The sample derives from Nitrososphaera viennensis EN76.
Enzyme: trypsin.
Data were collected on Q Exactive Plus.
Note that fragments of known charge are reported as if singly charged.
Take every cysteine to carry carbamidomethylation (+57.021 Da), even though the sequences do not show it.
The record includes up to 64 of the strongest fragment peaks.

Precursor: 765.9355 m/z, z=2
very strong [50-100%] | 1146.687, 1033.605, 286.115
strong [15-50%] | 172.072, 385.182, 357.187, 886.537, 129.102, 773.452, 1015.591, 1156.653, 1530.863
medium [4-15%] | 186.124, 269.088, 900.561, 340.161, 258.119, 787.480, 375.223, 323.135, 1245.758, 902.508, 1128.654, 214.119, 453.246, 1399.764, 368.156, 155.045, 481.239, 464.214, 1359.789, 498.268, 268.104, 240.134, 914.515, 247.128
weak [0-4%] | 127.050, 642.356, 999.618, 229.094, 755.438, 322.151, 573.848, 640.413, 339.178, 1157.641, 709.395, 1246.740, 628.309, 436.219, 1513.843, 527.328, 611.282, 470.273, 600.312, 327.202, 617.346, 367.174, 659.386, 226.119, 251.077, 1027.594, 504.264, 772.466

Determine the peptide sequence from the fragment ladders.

The neutral mass calculated from the precursor m/z 765.9355 and charge 2+ is 1529.856 Da.

y ladder from the C-terminus, baseline water + proton = 19.018:
y2 247.128: +228.110 = a gap that may be D + L/I, or E + V, or M + P (this step gives no order)
y3 375.223: +128.095 = K
y4 504.264: +129.041 = E
y5 617.346: +113.082 = L/I
y6 773.452: +156.106 = R
y7 886.537: +113.085 = L/I
y8 1033.605: +147.068 = F
y9 1146.687: +113.082 = L/I
y10 1245.758: +99.071 = V
y11 1359.789: +114.031 = N
Last y ion to MH+: 171.07 = a gap that may be G + N (this step gives no order)

Start at 1.007 (a proton) and follow the b series from the N-terminus:
b2 172.072: +171.065 = a gap that may be G + N (this step gives no order)
b3 286.115: +114.043 = N
b4 385.182: +99.067 = V
b5 498.268: +113.086 = L/I
b? 914.515: +416.247 = a gap (residues unknown)
b? 1027.594: +113.079 = L/I
b? 1156.653: +129.059 = E
b? 1399.764: +243.111 = a gap that may be D + K, or G + W (this step gives no order)
How far from the last b ion to MH+ minus water? 113.09 = L/I

Joining the ladders at b 1399.764 and y 247.128: 115.02 = D

Putting the steps together: [171.065]NVLFLRLEKDL. This is not a full sequence. Leu and Ile weigh the same, so both are written L.

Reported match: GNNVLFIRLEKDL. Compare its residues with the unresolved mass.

171.065: GN, 171.064 by calculation
Peptide mass: 1529.857 Da (calculated).

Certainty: confident
Interpreted peaks:
| m/z | ion |
|---|---|
| 247.128 | y_2 |
| 375.223 | y_3 |
| 504.264 | y_4 |
| 617.346 | y_5 |
| 773.452 | y_6 |
| 886.537 | y_7 |
| 1033.605 | y_8 |
| 1146.687 | y_9 |
| 573.848 | y_9++ |
| 1245.758 | y_10 |
| 1359.789 | y_11 |
| 172.072 | b_2 |
| 286.115 | b_3 |
| 385.182 | b_4 |
| 498.268 | b_5 |
| 914.515 | b_8 |
| 1027.594 | b_9 |
| 1156.653 | b_10 |
| 1399.764 | b_12 |
| 755.438 | y_6-H2O |
| 1015.591 | y_8-H2O |
| 155.045 | b_2-NH3 |
| 268.104 | b_3-H2O |
| 269.088 | b_3-NH3 |
| 367.174 | b_4-H2O |
| 368.156 | b_4-NH3 |
| 481.239 | b_5-NH3 |
| 628.309 | b_6-NH3 |
| 258.119 | a_3 |
| 357.187 | a_4 |
| 470.273 | a_5 |
| 1128.654 | a_10 |
| 1530.863 | parent |
| 186.124 | int NV-CO |
| 214.119 | int NV |
| 229.094 | int NN |
| 327.202 | int NVL |
| 527.328 | int RLEK |